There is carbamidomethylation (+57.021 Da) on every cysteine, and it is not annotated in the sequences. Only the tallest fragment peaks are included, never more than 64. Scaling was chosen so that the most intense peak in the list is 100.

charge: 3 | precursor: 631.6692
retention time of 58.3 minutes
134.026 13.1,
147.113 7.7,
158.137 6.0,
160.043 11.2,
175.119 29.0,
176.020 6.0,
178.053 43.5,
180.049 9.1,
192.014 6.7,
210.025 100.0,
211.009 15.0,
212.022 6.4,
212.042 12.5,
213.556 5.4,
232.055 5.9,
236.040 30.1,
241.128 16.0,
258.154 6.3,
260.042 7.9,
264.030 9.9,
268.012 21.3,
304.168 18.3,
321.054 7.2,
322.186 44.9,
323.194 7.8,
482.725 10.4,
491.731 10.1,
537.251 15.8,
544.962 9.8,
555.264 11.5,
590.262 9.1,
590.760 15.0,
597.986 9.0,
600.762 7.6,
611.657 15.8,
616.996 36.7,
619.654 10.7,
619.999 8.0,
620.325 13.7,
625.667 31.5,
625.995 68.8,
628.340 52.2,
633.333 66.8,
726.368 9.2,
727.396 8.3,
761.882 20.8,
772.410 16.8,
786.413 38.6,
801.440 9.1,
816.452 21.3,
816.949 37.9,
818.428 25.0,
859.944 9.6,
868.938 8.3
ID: TRLAADVGKSGTEREFR
Est. probability: 0.99
Chemical formula: C79H133N27O27
Calculated monoisotopic mass: 1891.9864 Da
Backbone bonds with an ion: 8 of 16
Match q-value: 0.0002
Protein: ADP/ATP translocase 3 (SLC25A6, P12236)
Organism: Homo sapiens
Observed mass: 1891.986 Da
Order taken from the database: A5-D6, V7-E13, R14-E15
Explained peaks:
625.995  prec-NH3³⁺
633.333  y11²⁺
628.340  b6
322.186  y2
786.413  b15²⁺
625.667  prec-H2O³⁺
175.119  y1
818.428  y15²⁺
761.882  y14²⁺
304.168  y4²⁺
241.128  b2-NH3
482.725  y8-NH3²⁺
859.944  b16²⁺
726.368  y13²⁺
597.986  y16³⁺
258.154  b2

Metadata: The study covers Homo sapiens and Mus musculus. The peptides result from digestion with trypsin. Mass spectrometer: Q Exactive.